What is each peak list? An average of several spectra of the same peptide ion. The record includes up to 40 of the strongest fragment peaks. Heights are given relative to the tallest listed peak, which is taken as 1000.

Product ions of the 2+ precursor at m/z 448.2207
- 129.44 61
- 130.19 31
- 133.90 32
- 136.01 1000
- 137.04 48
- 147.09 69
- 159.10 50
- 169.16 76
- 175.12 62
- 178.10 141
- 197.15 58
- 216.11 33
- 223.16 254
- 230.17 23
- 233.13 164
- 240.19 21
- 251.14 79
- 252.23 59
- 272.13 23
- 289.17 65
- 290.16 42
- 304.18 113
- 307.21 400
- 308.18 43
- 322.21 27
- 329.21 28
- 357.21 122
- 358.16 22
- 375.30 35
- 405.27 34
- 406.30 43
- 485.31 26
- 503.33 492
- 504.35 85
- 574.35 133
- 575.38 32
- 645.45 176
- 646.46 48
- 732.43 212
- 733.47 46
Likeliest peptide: YSAAPVC[+57.0215]K (99%)
Molecular formula: C39H62N10O12S
Bond coverage: 7 of 7
Protein match: Caffeic acid 3-O-methyltransferase (COMT, Q06509)
Location: 107-114
Protein's organism: Zea mays
Order taken from the database: none
Peak identities:
* 147.09 = y1
* 223.16 = a2
* 233.13 = b2-18
* 251.14 = b2
* 289.17 = y2-18
* 304.18 = b3-18
* 307.21 = y2
* 322.21 = b3
* 375.30 = b4-18
* 406.30 = y3
* 485.31 = y4-18
* 503.33 = y4
* 504.35 = y4 M+1
* 574.35 = y5
* 575.38 = y5 M+1
* 645.45 = y6
* 646.46 = y6 M+1
* 732.43 = y7
* 733.47 = y7 M+1

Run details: Sample: Zea mays. Fragmentation technique: HCD. Fragment m/z values are accurate only to about 0.5.